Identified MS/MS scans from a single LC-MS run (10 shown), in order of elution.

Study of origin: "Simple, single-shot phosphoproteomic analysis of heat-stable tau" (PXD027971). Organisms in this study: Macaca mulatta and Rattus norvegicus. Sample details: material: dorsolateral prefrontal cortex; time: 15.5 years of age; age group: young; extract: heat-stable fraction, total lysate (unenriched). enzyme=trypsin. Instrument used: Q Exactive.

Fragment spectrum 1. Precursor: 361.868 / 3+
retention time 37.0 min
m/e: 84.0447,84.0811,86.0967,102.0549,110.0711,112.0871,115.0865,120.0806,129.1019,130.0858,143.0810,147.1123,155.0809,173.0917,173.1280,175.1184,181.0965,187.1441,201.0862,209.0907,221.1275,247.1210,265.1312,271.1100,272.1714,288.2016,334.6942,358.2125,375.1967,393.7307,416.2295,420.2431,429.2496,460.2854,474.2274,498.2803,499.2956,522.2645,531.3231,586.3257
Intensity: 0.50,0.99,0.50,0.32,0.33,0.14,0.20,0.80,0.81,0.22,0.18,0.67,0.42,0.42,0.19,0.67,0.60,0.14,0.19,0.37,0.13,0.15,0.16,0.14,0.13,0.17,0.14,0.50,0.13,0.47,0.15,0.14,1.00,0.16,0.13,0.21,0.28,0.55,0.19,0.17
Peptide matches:
- EPAATVSRPR 99%
Molecular formula: C45H78N16O15
Calculated mass: 1082.5833 Da
Matched intensity: 32%
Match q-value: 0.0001
Organism: Macaca mulatta
Fragment annotation:
mz,ion
84.0447,immonium E-18
102.0549,a1
112.0871,immonium R-17
175.1184,y1
209.0907,b2-18
272.1714,y2
358.2125,y6^2+
393.7307,y7^2+
420.2431,y8-18^2+
429.2496,y8^2+
498.2803,y4-17

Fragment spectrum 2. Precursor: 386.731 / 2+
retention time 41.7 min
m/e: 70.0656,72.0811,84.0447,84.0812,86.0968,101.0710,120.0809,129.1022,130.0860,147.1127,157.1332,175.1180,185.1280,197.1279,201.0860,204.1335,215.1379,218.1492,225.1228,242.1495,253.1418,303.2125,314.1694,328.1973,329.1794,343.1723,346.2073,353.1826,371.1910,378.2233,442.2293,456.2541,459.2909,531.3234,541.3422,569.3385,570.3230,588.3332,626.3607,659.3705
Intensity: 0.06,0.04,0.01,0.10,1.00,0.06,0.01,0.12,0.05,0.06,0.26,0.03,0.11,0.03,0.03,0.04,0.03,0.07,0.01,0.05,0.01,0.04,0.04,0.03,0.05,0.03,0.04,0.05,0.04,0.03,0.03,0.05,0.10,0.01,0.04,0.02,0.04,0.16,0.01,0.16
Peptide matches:
- LAELQAK 99%
Molecular formula: C34H61N9O11
Calculated mass: 771.4491 Da
Matched intensity: 84%
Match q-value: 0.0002
Fragment annotation:
mz,ion
84.0447,immonium E-18
84.0812,immonium K-17
86.0968,immonium L/I
101.0710,immonium Q
129.1022,y1-18
130.0860,y1-17
147.1127,y1
157.1332,a2
185.1280,b2
201.0860,internal AE
218.1492,y2
242.1495,internal LQ
314.1694,b3
328.1973,y3-18
329.1794,y3-17
346.2073,y3
353.1826,internal ELQ-18
371.1910,internal ELQ
442.2293,internal AELQ
459.2909,y4
570.3230,y5-18
588.3332,y5
659.3705,y6

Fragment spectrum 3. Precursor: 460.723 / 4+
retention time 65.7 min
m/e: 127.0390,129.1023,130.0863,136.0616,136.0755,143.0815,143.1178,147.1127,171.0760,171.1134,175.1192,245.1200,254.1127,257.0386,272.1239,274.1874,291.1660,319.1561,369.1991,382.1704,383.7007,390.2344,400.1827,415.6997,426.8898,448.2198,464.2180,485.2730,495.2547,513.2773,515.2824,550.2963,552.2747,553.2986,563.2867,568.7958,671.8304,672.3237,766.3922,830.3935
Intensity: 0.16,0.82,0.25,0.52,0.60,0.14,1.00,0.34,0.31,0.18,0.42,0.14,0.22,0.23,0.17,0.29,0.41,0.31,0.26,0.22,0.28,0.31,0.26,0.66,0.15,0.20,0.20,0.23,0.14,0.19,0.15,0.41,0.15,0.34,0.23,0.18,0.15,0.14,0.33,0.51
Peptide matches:
- DKETTENENTKFEVR 90%
Molecular formula: C76H122N22O31
Calculated mass: 1838.8646 Da
Matched intensity: 11%
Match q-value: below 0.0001
Fragment annotation:
mz,ion
175.1192,y1
274.1874,y2
550.2963,y4
568.7958,y9^2+

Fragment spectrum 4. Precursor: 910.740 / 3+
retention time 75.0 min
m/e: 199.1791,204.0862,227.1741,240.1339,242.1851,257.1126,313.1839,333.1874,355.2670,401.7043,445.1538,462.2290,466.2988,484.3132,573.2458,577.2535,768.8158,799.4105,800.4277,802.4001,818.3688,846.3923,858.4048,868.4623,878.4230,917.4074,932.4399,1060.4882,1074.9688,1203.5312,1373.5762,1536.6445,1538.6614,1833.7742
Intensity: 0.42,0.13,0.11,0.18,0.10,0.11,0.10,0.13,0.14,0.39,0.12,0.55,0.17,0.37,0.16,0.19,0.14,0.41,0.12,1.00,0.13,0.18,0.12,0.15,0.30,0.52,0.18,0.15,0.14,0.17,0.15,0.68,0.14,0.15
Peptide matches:
- LLKEGEEPTVYS[+79.9663]DEEEPKDESAR 99%
Molecular formula: C112H177N28O49P
Calculated mass: 2729.1957 Da
Matched intensity: 75%
Organism: Macaca mulatta
Fragment annotation:
mz,ion
199.1791,a2
227.1741,b2
242.1851,internal LK
333.1874,y3
355.2670,b3
401.7043,y7^2+
445.1538,internal EGEE
462.2290,y4
466.2988,b4-18
484.3132,b4
577.2535,y5
768.8158,y13-98^2+
799.4105,b7
802.4001,y7
818.3688,y14-98^2+
917.4074,y16-98^2+
1060.4882,y9
1074.9688,y19-98^2+
1203.5312,y21-98^2+
1373.5762,y12-98
1536.6445,y13-98

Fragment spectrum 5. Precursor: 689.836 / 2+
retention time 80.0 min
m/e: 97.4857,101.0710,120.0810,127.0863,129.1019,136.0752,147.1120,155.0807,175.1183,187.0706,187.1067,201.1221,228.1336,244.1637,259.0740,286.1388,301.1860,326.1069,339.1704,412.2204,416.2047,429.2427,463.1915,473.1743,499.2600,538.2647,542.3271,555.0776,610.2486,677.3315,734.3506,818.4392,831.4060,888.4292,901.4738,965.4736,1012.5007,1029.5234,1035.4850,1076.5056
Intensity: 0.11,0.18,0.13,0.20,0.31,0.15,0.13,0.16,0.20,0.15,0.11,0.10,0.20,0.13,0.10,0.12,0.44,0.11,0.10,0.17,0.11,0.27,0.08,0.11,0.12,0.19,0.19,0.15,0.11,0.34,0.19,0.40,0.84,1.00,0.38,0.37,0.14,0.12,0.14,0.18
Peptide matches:
- ADVQM[+15.9949]EFIQGPK 99%
Molecular formula: C60H95N15O20S
Calculated mass: 1377.6599 Da
Matched intensity: 43%
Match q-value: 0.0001
Fragment annotation:
mz,ion
101.0710,immonium Q
120.0810,immonium F
129.1019,y1-18
147.1120,y1
187.0706,b2
244.1637,y2
286.1388,b3
301.1860,y3
412.2204,y4-17
429.2427,y4
538.2647,y9-18^2+
542.3271,y5
818.4392,y7
901.4738,y8-64
965.4736,y8
1076.5056,y9-17

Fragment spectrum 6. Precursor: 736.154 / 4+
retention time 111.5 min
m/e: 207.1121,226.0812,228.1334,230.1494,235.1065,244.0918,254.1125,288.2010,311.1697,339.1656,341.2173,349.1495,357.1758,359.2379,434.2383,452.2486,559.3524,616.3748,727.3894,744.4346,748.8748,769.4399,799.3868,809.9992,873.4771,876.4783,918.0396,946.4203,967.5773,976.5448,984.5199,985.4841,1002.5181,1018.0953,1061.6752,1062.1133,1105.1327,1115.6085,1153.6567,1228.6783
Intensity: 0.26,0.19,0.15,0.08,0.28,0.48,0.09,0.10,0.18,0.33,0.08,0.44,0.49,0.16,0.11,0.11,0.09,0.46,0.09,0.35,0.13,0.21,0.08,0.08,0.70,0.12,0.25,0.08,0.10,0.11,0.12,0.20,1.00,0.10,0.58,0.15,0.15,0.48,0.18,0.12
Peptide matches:
- YANLSSPSSTVSESQLTKPGVIRPVPVK 90%
Molecular formula: C130H217N35O42
Calculated mass: 2940.5920 Da
Matched intensity: 28%
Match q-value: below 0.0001
Organism: Macaca mulatta
Fragment annotation:
mz,ion
207.1121,a2
235.1065,b2
349.1495,b3
769.4399,y22^3+
809.9992,y15^2+
918.0396,y17^2+
967.5773,y18^2+
1018.0953,y19^2+
1061.6752,y10
1105.1327,y21^2+
1153.6567,y22^2+
Another precursor seems to contribute: ENLLEEQGSIALR/2 at m/z 736.39, with b2 244.0918, y2 288.2010, b3 357.1758, y3 359.2379, y5 559.3524, y6 616.3748, y7 744.4346, y8 873.4771, y9 1002.5181, y10 1115.6085, y11 1228.6783

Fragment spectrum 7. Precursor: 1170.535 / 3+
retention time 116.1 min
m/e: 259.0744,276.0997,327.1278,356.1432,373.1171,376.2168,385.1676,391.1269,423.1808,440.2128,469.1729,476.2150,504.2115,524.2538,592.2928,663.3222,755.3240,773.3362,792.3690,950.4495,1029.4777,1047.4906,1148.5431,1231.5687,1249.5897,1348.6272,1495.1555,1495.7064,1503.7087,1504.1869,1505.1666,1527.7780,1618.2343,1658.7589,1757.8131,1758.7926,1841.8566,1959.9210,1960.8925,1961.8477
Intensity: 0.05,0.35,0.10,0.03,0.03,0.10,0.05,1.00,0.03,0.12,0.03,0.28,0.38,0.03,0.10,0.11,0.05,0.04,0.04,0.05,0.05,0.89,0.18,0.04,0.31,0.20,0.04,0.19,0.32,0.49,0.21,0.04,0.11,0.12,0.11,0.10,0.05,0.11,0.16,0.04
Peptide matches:
- M[+15.9949]QDLPEESSLEYRQEYFVTTPGTEASETQK 90%
Molecular formula: C150H229N37O58S
Calculated mass: 3508.5828 Da
Matched intensity: 75%
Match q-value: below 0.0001
Fragment annotation:
mz,ion
259.0744,b2-17
276.0997,b2
327.1278,b3-64
356.1432,internal PEE
373.1171,b3-18
376.2168,y3
385.1676,internal PGTE
391.1269,b3
440.2128,b4-64
476.2150,a4
504.2115,b4
524.2538,y10^2+
592.2928,y5
663.3222,y6
792.3690,y7
950.4495,y9
1029.4777,y10-18
1047.4906,y10
1148.5431,y11
1231.5687,y12-18
1249.5897,y12
1495.1555,y26-17^2+
1495.7064,y14
1503.7087,y26^2+
1618.2343,b28^2+
1658.7589,y15

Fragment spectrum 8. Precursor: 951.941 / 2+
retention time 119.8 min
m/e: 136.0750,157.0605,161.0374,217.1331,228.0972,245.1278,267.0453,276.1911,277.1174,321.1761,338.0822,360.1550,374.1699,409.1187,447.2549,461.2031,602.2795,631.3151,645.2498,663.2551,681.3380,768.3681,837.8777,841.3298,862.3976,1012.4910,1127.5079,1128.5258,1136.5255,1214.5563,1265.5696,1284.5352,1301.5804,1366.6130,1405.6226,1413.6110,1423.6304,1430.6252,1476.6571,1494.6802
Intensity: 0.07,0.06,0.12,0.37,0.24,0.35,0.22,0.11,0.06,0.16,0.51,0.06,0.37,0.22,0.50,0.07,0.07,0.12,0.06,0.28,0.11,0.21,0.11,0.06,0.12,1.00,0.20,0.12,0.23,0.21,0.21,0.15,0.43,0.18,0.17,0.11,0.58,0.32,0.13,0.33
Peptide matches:
- LDPFESSDPFSSSSVSSK 90%
Molecular formula: C82H123N19O33
Calculated mass: 1901.8531 Da
Matched intensity: 40%
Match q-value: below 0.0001
Fragment annotation:
mz,ion
321.1761,y3
360.1550,internal DPF
374.1699,internal PFE
461.2031,internal PFES
602.2795,b5
663.2551,internal PFESSD
681.3380,y7
768.3681,y8
837.8777,y16^2+
1012.4910,y10
1127.5079,y11
1214.5563,y12
1301.5804,y13
1430.6252,y14

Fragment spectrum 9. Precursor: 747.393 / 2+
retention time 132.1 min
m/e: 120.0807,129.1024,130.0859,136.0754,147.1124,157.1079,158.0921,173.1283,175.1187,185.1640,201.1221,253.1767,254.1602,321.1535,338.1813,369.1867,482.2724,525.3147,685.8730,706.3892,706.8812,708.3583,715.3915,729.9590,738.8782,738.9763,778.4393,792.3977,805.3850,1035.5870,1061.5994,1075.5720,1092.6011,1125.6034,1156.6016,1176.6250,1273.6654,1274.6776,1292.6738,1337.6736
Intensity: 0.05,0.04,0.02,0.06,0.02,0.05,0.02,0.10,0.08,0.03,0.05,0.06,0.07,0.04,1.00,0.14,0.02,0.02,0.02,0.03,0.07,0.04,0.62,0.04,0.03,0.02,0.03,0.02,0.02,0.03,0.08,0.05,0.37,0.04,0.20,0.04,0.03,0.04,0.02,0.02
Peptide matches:
- RPDLLTM[+15.9949]VVDYR 99%
Molecular formula: C65H108N18O20S
Calculated mass: 1492.7708 Da
Matched intensity: 77%
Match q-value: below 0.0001
Fragment annotation:
mz,ion
136.0754,immonium Y
157.1079,y1-18
158.0921,y1-17
175.1187,y1
254.1602,b2
321.1535,y2-17
338.1813,y2
369.1867,b3
482.2724,b4
715.3915,precursor-64^2+
738.8782,precursor-17^2+
1061.5994,y9-64
1092.6011,b10-64
1125.6034,y9
1156.6016,b10
1176.6250,y10-64
1337.6736,y11

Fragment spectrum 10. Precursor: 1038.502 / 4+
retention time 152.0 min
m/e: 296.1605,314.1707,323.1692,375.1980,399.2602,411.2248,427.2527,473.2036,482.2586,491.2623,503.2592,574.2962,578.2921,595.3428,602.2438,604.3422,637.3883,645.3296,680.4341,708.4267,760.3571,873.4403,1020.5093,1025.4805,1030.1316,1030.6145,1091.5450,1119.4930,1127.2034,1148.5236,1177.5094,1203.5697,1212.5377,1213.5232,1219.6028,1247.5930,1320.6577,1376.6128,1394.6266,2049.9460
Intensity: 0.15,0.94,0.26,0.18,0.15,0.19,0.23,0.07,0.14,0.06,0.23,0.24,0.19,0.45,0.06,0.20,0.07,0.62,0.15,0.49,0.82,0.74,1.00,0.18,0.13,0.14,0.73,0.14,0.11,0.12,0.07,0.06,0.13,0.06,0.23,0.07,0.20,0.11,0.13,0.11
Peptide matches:
- EALLPLAPPQPASPAEEDKM[+15.9949]PPYDEQTQAFIDAAQEAR 90%
Molecular formula: C182H280N46O63S
Calculated mass: 4149.9841 Da
Matched intensity: 83%
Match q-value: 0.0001
Fragment annotation:
mz,ion
296.1605,b3-18
314.1707,b3
323.1692,y6^2+
375.1980,y3
399.2602,a4
427.2527,b4
473.2036,internal PPYD
491.2623,internal PPQPA
503.2592,y4
574.2962,y5
578.2921,internal PPQPAS
602.2438,internal PPYDE
604.3422,internal PLAPPQ
637.3883,b6
645.3296,y6
680.4341,a7
708.4267,b7
760.3571,y7
873.4403,y8
1020.5093,y9
1025.4805,y18^2+
1091.5450,y10
1148.5236,y31^3+
1219.6028,y11
1320.6577,y12
1376.6128,y24-17^2+
2049.9460,y18